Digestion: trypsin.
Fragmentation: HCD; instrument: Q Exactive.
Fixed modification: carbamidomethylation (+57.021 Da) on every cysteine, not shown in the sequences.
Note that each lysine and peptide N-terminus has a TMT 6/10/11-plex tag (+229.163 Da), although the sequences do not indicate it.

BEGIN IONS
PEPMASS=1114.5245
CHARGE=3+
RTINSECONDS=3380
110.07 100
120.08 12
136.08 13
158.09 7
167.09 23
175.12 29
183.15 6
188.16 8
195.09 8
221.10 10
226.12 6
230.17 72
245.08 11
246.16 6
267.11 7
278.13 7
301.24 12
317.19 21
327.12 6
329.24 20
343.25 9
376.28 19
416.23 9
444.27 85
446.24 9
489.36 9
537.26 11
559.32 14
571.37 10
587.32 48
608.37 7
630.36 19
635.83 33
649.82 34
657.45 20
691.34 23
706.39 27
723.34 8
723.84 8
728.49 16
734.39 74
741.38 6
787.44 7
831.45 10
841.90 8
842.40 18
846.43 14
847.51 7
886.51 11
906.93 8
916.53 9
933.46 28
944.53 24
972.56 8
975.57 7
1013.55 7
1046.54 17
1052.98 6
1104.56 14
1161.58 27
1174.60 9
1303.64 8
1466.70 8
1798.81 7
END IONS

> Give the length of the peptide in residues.
27 residues long.

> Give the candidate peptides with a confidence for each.
1. VDE[Methyl]FPLCGHM[Oxidation]VSDEYEQLSSEALEAAR (0.90)

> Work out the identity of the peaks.
110.07 = Imm-H, 444.27 = b2, 734.39 = b4, 230.17 = cleaved tag, 587.32 = b3, 649.82 = b9²⁺, 175.12 = y1, 933.46 = y9, 706.39 = a4, 1161.58 = b8, 944.53 = b6, 167.09 = internal GH-CO, 317.19 = y3, 329.24 = b1, 630.36 = y6, 1046.54 = y10, 559.32 = y5, 1104.56 = b7, 846.43 = y8, 136.08 = Imm-Y, 301.24 = a1, 120.08 = Imm-F, 245.08 = internal DE, 831.45 = b5, 446.24 = y4, 1174.60 = y11, 916.53 = a6, 1303.64 = y12, 723.84 = b10²⁺ M+1, 195.09 = internal GH, 723.34 = b10²⁺, 1466.70 = y13, 158.09 = y1-NH3, 246.16 = y2

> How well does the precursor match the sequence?
Calculation gives m/z 1114.5216, hence an error of +2.6 ppm.

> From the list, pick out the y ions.
y1, y2, y3, y4, y5, y6, y8, y9, y10, y11, y12 and y13.

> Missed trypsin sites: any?
No missed cleavages.

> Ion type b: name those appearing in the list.
b1, b2, b3, b4, b5, b6, b7, b8, b9 and b10.